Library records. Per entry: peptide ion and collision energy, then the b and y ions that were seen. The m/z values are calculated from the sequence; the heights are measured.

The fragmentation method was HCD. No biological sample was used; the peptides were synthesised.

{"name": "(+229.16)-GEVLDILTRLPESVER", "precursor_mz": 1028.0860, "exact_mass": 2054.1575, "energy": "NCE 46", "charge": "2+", "mz_array": [743.414, 416.234, 175.119, 515.303, 490.262, 856.498, 287.192, 628.387, 716.357, 1226.731, 656.883, 829.441, 969.582, 1070.630, 613.869, 304.162], "intensity_array": [100, 73, 58, 37, 22, 22, 17, 16, 12, 11, 10, 10, 8, 7, 5, 4], "annotation": ["b5", "b2", "y1", "b3", "y4", "b6", "b1", "b4", "y6", "b9", "y11^2", "y7", "b7", "b8", "b9^2", "y2"]}

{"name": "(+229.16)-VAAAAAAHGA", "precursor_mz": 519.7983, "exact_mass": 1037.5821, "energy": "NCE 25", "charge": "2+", "mz_array": [446.764, 755.461, 475.274, 284.135, 684.424, 613.387, 542.350, 355.172], "intensity_array": [100, 86, 69, 43, 24, 11, 8, 7], "annotation": ["b8^2", "b7", "b9^2", "y3", "b6", "b5", "b4", "y4"]}

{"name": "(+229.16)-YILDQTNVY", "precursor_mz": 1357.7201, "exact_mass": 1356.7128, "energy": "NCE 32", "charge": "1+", "mz_array": [734.429, 506.318, 1077.578, 393.234, 862.487, 619.402, 963.535, 1176.646], "intensity_array": [100, 44, 44, 41, 33, 27, 24, 19], "annotation": ["b4", "b2", "b7", "b1", "b5", "b3", "b6", "b8"]}

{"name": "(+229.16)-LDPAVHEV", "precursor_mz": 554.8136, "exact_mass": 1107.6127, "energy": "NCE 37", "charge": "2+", "mz_array": [725.440, 458.281, 626.371, 384.188, 431.753, 496.274, 555.334, 343.254, 651.346, 483.256, 862.498, 118.086, 247.129], "intensity_array": [100, 88, 71, 29, 22, 12, 12, 9, 7, 2, 2, 1, 1], "annotation": ["b5", "b2", "b4", "y3", "b6^2", "b7^2", "b3", "b1", "y6", "y4", "b6", "y1", "y2"]}

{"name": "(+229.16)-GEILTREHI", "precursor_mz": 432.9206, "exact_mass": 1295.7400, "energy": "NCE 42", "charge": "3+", "mz_array": [416.234, 529.318, 450.279, 287.192, 655.352, 642.402, 132.102, 514.801, 269.161, 768.436, 743.450, 554.305, 583.330, 881.520, 1028.594], "intensity_array": [100, 34, 27, 19, 16, 14, 10, 9, 8, 7, 4, 3, 3, 2, 2], "annotation": ["b2", "b3", "b6^2", "b1", "y5", "b4", "y1", "b7^2", "y2", "y6", "b5", "y4", "b8^2", "y7", "b7"]}

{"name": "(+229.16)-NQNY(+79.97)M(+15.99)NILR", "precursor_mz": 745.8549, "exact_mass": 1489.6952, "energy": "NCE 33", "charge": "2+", "mz_array": [175.119, 344.213, 288.203, 472.272, 586.315, 401.287, 515.330, 829.344, 1316.591, 1203.507, 1090.423, 976.380, 1019.438, 662.365, 905.395], "intensity_array": [100, 42, 24, 21, 17, 10, 10, 10, 10, 6, 5, 3, 3, 2, 2], "annotation": ["y1", "b1", "y2", "b2", "b3", "y3", "y4", "b4", "b8", "b7", "b6", "b5", "y7", "y5", "y6"]}

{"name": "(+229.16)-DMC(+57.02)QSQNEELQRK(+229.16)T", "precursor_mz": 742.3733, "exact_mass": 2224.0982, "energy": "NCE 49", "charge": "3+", "mz_array": [345.197, 476.238, 636.268, 477.323, 764.327, 851.359, 437.787, 979.417, 633.424, 874.567, 1003.610, 1093.460, 1222.503], "intensity_array": [100, 42, 26, 13, 12, 5, 2, 2, 1, 1, 1, 1, 1], "annotation": ["b1", "b2", "b3", "y2", "b4", "b5", "y5^2", "b6", "y3", "y5", "y6", "b7", "b8"]}

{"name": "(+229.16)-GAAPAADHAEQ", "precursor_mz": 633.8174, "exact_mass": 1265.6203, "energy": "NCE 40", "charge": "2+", "mz_array": [783.420, 429.266, 460.743, 597.356, 358.229, 668.393, 147.076, 496.262, 560.783, 287.192, 484.215, 526.319, 920.479, 838.369], "intensity_array": [100, 43, 36, 20, 14, 14, 7, 7, 4, 3, 3, 3, 2, 1], "annotation": ["b7", "b3", "b8^2", "b5", "b2", "b6", "y1", "b9^2", "b10^2", "b1", "y4", "b4", "b8", "y8"]}

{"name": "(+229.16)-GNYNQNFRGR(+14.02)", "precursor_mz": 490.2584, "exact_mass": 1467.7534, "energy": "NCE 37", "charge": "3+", "mz_array": [401.235, 564.298, 678.341, 246.156, 189.135, 287.192, 534.770, 591.792, 806.399, 275.166, 396.217, 453.239, 612.310, 920.442, 332.188, 549.326, 663.369, 201.632, 791.427, 1067.511, 1068.533], "intensity_array": [100, 52, 34, 31, 17, 12, 8, 8, 8, 6, 6, 5, 4, 4, 3, 2, 2, 1, 1, 1, 1], "annotation": ["b2", "b3", "b4", "y2", "y1", "b1", "y8^2", "y9^2", "b5", "y4^2", "y6^2", "y7^2", "b8^2", "b6", "y5^2", "y4", "y5", "y3^2", "y6", "b7", "y8"]}

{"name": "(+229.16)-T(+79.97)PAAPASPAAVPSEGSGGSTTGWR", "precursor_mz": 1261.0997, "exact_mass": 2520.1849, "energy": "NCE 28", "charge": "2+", "mz_array": [411.184, 650.311, 1278.571, 1243.629, 1871.888, 579.274, 1616.766, 818.401, 965.444, 1056.011, 905.433, 1073.523, 1703.798, 1144.560, 1377.639, 1448.676, 175.119, 821.390, 418.220, 519.267, 936.448], "intensity_array": [100, 64, 42, 27, 24, 17, 12, 8, 7, 7, 6, 5, 5, 4, 4, 4, 3, 3, 2, 2, 2], "annotation": ["b1", "b4", "y13", "b11", "y20", "b3", "y17", "b6", "y10", "y23^2", "b7", "b9", "y18", "b10", "y14", "y15", "y1", "y8", "y3", "y4", "y20^2"]}

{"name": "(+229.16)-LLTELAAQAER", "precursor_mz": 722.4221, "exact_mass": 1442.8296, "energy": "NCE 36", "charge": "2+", "mz_array": [343.254, 175.119, 1101.590, 686.429, 988.506, 456.338, 870.550, 799.513, 758.416, 941.587, 557.386, 887.458, 1269.725, 645.331, 1069.646, 574.294, 1140.683, 375.199, 503.257, 304.162], "intensity_array": [100, 68, 63, 60, 52, 48, 41, 39, 32, 31, 19, 19, 17, 16, 12, 11, 7, 6, 5, 4], "annotation": ["b1", "y1", "y10", "b4", "y9", "b2", "b6", "b5", "y7", "b7", "b3", "y8", "b10", "y6", "b8", "y5", "b9", "y3", "y4", "y2"]}